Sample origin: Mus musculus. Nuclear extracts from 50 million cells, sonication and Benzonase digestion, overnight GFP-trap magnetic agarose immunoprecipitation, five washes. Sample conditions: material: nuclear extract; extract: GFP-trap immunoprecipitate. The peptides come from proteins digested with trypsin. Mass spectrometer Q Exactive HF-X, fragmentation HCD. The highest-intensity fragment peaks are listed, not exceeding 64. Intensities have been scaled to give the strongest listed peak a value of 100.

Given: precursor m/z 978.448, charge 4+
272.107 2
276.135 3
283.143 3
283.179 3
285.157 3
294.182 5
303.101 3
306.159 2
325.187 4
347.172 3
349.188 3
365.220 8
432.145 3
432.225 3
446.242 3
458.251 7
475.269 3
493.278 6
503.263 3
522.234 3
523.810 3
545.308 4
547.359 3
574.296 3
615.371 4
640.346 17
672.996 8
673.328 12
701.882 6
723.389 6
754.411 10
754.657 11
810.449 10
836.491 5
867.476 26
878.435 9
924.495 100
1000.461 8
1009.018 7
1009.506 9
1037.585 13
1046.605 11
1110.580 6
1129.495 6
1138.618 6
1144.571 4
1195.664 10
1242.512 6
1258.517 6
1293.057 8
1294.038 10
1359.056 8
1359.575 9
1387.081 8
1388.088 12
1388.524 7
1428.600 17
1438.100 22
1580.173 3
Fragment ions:
m/z 294.182: y2
m/z 365.220: y3
m/z 493.278: y4
m/z 640.346: y5
m/z 810.449: y7
m/z 867.476: y8
m/z 924.495: y9
m/z 1037.585: y10
m/z 1138.618: y11
m/z 303.101: b2
m/z 432.145: b3
m/z 1387.081: b24++
m/z 475.269: y4-H2O
m/z 1428.600: b25-H2O++
m/z 276.135: FQ internal
m/z 285.157: IGGG internal
m/z 347.172: FQA internal
m/z 446.242: GIFQ internal
Interpretation: [Acetyl]-MEEYAREPCPWRIVDDCGGAFTM[Oxidation]GTIGGGIFQAFK
Confidence: medium
Runners-up: none in contention